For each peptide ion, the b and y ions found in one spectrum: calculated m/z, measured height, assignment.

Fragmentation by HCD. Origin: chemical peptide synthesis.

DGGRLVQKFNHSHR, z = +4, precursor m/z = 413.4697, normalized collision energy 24
(173.056,7) [b2]
(175.119,21) [y1]
(200.109,21) [y3^2]
(268.638,14) [y4^2]
(312.178,21) [y2]
(399.210,64) [y3]
(418.223,36) [b11^3]
(447.234,14) [b12^3]
(463.241,50) [y7^2]
(492.920,7) [b13^3]
(493.608,71) [y12^3]
(499.262,29) [b5]
(512.615,100) [y13^3]
(527.271,36) [y8^2]
(598.331,21) [b6]
(626.831,14) [b11^2]

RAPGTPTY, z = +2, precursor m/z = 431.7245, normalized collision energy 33
(182.081,40) [y1]
(228.146,10) [b2]
(283.129,12) [y2]
(380.182,13) [y3]
(382.220,14) [b4]
(483.267,100) [b5]
(580.320,1) [b6]
(681.368,21) [b7]

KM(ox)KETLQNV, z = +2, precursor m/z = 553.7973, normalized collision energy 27
(232.129,100) [y2]
(276.138,13) [b2]
(360.188,30) [y3]
(438.236,40) [b7^2]
(495.258,72) [b8^2]
(634.323,18) [b5]
(747.407,52) [b6]
(831.457,16) [y7]
(875.466,94) [b7]
(978.492,27) [y8]

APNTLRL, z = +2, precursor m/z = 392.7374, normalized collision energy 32
(132.102,2) [y1]
(169.097,7) [b2]
(288.203,7) [y2]
(357.219,44) [y6^2]
(401.287,9) [y3]
(502.335,35) [y4]
(616.378,100) [y5]
(713.430,14) [y6]

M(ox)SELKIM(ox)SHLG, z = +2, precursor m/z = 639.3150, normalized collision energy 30
(189.123,12) [y2]
(235.075,44) [b2]
(326.182,15) [y3]
(364.117,44) [b3]
(413.214,17) [y4]
(457.760,6) [y8^2]
(477.201,12) [b4]
(545.257,100) [b9^2]
(560.250,21) [y5]
(565.797,10) [y10^2]
(601.799,32) [b10^2]
(673.334,23) [y6]
(718.380,10) [b6]
(801.429,33) [y7]
(865.416,12) [b7]
(914.513,21) [y8]
(1043.555,12) [y9]
(1089.507,9) [b9]

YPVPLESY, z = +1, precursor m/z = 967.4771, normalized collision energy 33
(182.081,14) [y1]
(261.123,37) [b2]
(269.113,8) [y2]
(360.192,13) [b3]
(398.156,10) [y3]
(457.245,6) [b4]
(511.240,5) [y4]
(570.329,6) [b5]
(608.293,100) [y5]
(699.371,8) [b6]
(707.361,6) [y6]
(804.414,6) [y7]

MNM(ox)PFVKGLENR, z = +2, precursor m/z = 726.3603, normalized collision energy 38
(175.119,21) [y1]
(246.091,58) [b2]
(289.162,30) [y2]
(393.126,16) [b3]
(418.204,8) [y3]
(530.301,18) [y9^2]
(531.289,8) [y4]
(588.310,61) [y5]
(716.405,57) [y6]
(815.473,36) [y7]
(962.542,22) [y8]
(1059.595,100) [y9]

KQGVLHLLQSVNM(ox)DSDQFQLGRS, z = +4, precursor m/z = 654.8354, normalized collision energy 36
(106.050,26) [y1]
(262.151,11) [y2]
(319.172,96) [y3]
(332.200,37) [b6^2]
(388.742,22) [b7^2]
(413.251,9) [b4]
(432.257,87) [y4]
(445.285,20) [b8^2]
(488.938,9) [b13^3]
(509.314,30) [b9^2]
(526.335,11) [b5]
(552.830,41) [b10^2]
(556.291,9) [b15^3]
(560.315,100) [y5]
(602.364,24) [b11^2]
(659.385,43) [b12^2]
(663.394,15) [b6]
(707.383,87) [y6]
(732.903,11) [b13^2]
(776.478,11) [b7]
(787.394,11) [y21^3]
(790.417,28) [b14^2]
(835.442,39) [y7]
(889.562,11) [b8]
(891.446,11) [b16^2]
(950.469,26) [y8]
(955.475,9) [b17^2]
(1037.501,11) [y9]

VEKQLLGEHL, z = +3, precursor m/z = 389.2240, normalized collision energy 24
(132.102,6) [y1]
(228.116,1) [y4^2]
(229.118,11) [b2]
(243.140,1) [b4^2]
(269.161,20) [y2]
(284.658,6) [y5^2]
(299.682,6) [b5^2]
(356.224,5) [b6^2]
(357.213,3) [b3]
(398.203,3) [y3]
(455.225,100) [y4]
(469.277,26) [y8^2]
(485.272,14) [b4]
(517.785,3) [b9^2]
(533.798,50) [y9^2]
(568.309,37) [y5]
(598.356,29) [b5]
(681.393,12) [y6]
(809.452,10) [y7]
(897.504,1) [b8]

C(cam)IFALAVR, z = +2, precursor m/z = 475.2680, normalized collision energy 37
(175.119,24) [y1]
(274.122,15) [b2]
(274.187,5) [y2]
(345.224,11) [y3]
(421.190,4) [b3]
(458.309,18) [y4]
(529.346,34) [y5]
(676.414,100) [y6]
(789.498,5) [y7]

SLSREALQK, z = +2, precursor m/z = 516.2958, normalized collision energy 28
(147.113,72) [y1]
(201.123,19) [b2]
(275.171,24) [y2]
(288.155,2) [b3]
(322.672,5) [b6^2]
(379.214,11) [b7^2]
(388.255,8) [y3]
(416.238,11) [y7^2]
(443.243,12) [b8^2]
(444.257,5) [b4]
(459.293,10) [y4]
(472.780,6) [y8^2]
(573.299,13) [b5]
(588.335,3) [y5]
(644.336,32) [b6]
(757.420,100) [b7]
(831.468,17) [y7]
(885.479,91) [b8]